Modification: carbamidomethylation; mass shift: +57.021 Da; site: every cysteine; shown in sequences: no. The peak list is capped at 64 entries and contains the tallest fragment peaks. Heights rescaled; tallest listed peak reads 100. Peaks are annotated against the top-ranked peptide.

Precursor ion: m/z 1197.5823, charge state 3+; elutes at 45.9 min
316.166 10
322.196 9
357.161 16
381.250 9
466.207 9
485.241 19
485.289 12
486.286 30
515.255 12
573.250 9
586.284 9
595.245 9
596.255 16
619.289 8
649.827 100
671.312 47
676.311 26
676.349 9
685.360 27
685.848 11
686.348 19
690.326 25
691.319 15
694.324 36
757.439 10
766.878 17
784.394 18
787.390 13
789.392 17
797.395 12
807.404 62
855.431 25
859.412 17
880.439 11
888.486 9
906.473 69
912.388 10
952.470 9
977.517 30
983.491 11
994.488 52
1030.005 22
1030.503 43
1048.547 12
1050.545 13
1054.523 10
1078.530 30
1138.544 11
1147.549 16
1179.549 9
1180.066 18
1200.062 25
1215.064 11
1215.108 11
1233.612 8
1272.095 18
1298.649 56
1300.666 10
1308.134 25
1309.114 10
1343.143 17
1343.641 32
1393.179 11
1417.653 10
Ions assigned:
316.17 internal APF
357.16 internal PMQ
515.26 internal PFAGAA
595.25 b_6
619.29 internal PMQVY
649.83 y_12^2+
671.31 y_5
676.31 b_7-H2O
676.35 y_13-H2O^2+
690.33 internal PMQVYA
694.32 b_7
766.88 y_14^2+
784.39 y_6
789.39 b_8-H2O
807.40 b_8
855.43 y_7
880.44 y_16^2+
906.47 b_9
977.52 b_10
983.49 y_9
994.49 y_18^2+
1030.01 y_19^2+
1030.50 y_19^2+ isotope
1048.55 b_11
1054.52 y_10
1078.53 y_20^2+
1179.55 y_22^2+
1215.06 y_23^2+
1233.61 b_13
1272.10 y_24^2+
1298.65 y_12
1343.14 y_26^2+
1343.64 y_26^2+ isotope
Sequences that fit:
1) GAMAYTVIVAANASDPAPMQVYAPFAGAAIGEYFR (0.99)
Calculated monoisotopic mass: 3589.7374 Da; Error: -3.4 ppm; Intensity explained: 67%; Bond coverage: 19 of 34; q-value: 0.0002

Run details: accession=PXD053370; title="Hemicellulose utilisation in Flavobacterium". Taxonomy: Flavobacterium sp. F52. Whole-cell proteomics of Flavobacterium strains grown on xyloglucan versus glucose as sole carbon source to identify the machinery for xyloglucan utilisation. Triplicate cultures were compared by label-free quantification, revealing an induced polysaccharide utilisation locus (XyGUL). Sample conditions: material: whole cells; medium: minimal A medium with glucose. Digestion protease: trypsin. Mass spectrometer used: Orbitrap Fusion.